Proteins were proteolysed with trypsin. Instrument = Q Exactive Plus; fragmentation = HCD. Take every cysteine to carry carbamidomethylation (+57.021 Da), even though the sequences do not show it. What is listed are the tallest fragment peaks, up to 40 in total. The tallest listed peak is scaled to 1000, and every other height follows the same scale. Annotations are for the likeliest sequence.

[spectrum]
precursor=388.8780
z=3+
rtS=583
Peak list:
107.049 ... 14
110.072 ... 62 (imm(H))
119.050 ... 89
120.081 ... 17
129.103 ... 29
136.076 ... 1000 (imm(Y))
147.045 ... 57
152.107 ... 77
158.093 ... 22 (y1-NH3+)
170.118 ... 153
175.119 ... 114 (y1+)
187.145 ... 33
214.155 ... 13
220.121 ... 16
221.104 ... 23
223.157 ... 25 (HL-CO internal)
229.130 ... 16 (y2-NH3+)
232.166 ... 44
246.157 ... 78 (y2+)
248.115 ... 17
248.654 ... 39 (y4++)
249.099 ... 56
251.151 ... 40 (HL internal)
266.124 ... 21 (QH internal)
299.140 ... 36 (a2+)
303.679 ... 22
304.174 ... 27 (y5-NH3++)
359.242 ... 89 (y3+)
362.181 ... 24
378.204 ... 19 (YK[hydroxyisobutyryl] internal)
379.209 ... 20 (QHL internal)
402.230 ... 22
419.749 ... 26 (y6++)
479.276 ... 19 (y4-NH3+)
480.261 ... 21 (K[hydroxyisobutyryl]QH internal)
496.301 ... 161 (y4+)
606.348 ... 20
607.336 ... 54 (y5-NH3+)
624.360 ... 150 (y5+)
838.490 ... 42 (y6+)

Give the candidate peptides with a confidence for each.
YYK[hydroxyisobutyryl]QHLAR [fairly high]

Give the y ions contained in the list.
y1, y2, y3, y4, y5 and y6.

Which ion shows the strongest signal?
The m/z 136.076 peak is imm(Y), meaning the immonium ion of tyrosine.